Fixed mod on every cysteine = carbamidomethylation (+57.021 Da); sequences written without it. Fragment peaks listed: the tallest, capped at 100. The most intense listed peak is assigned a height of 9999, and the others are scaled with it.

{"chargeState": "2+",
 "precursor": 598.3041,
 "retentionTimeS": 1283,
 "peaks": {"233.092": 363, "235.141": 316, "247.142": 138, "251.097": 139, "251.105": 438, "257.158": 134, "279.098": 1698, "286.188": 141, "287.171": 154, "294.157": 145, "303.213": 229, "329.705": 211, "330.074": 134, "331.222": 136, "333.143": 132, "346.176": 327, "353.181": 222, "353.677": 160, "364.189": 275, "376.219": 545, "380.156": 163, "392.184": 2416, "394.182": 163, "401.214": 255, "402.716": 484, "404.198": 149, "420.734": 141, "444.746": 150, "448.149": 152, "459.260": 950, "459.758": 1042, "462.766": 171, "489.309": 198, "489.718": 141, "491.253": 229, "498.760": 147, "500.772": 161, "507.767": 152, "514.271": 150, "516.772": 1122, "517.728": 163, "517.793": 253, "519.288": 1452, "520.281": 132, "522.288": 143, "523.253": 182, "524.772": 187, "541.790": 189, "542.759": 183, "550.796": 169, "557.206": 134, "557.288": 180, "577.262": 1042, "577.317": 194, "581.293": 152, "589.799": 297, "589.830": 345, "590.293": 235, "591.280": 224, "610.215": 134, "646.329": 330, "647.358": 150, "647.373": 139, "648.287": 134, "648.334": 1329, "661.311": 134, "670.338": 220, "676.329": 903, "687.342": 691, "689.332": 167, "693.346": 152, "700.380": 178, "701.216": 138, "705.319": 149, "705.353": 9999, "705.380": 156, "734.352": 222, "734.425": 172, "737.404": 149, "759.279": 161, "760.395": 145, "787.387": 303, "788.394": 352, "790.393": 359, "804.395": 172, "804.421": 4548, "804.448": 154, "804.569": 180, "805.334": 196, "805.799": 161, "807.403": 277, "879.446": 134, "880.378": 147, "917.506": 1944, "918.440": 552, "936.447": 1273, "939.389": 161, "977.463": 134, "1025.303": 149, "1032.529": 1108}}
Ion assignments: [(303.213, "y2 +RK"), (519.288, "y4 +TD"), (648.334, "y5 +E"), (705.353, "y6 +G"), (353.181, "y6 2+"), (804.421, "y7 +V"), (402.716, "y7 2+"), (917.506, "y8 +L"), (459.260, "y8 2+"), (1032.529, "y9 +D"), (516.772, "y9 2+"), (279.098, "b2 +YD"), (392.184, "b3 +L"), (491.253, "b4 +V"), (286.188, "y2-NH3"), (401.214, "y3-NH3"), (687.342, "y6-H2O"), (787.387, "y7-NH3"), (507.767, "y9-H2O 2+"), (251.105, "a2"), (364.189, "a3"), (589.799, "precursor-NH3 2+"), (459.758, "y8 2+ isotope")]
Sequences that fit:
1. YDLVGETDRK 99%
Modified residues: none
Calculated monoisotopic mass: 1194.5881 Da
Precursor error: +4.7 ppm
Share of listed intensity explained: 64%
Bond coverage: 7 of 9
Neutral mass: 1194.594 Da

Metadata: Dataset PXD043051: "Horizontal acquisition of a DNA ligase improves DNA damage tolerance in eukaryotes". This one is from Adineta vaga. Conditions of this sample: material: whole animal soluble protein extract. Cleaved with trypsin. Analysis was carried out on timsTOF Pro.